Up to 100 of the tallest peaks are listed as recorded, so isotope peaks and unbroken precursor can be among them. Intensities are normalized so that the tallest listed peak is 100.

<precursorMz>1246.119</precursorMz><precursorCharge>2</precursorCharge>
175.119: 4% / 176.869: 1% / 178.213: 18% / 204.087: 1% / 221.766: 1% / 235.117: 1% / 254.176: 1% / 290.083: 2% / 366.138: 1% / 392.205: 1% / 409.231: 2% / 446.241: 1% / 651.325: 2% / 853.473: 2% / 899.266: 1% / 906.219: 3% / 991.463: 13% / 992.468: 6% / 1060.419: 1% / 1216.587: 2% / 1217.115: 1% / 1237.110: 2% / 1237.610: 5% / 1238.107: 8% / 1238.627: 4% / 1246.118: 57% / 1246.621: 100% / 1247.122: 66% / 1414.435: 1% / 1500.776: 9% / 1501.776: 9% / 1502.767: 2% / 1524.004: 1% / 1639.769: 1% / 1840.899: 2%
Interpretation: FFAREPQDSYHFLPFSLPHR - 0.90
PTMs: none
Elemental formula: C119H163N31O29
Calculated mass: 2490.2233 Da
Matched intensity: 87%
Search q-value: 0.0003
Protein match: Clusterin (CLU, A0A5F7ZJ02)
Taxon: Macaca mulatta
Stretches of unproven order: F1-E5, P6-D8, S9-L13, P14-L17, P18-H19
Peak labels:
m/z 175.119: y1
m/z 235.117: PH internal
m/z 392.205: y3-NH3
m/z 409.231: y3
m/z 651.325: b5
m/z 853.473: y7
m/z 991.463: b8
m/z 992.468: b8 13C
m/z 1237.110: parent-H2O++
m/z 1237.610: parent-NH3++
m/z 1238.107: parent-NH3++ 13C
m/z 1246.118: parent++
m/z 1246.621: parent++ 13C
m/z 1247.122: parent++ 13C2
m/z 1500.776: y12
m/z 1501.776: y12 13C
m/z 1502.767: y12 13C2
m/z 1840.899: y15

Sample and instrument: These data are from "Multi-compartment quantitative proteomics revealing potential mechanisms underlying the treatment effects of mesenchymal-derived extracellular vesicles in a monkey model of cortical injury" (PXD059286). The sample was prepared from Macaca mulatta. The peptides result from digestion with trypsin. The measurements used Orbitrap Fusion Lumos as the mass spectrometer and HCD for fragmentation.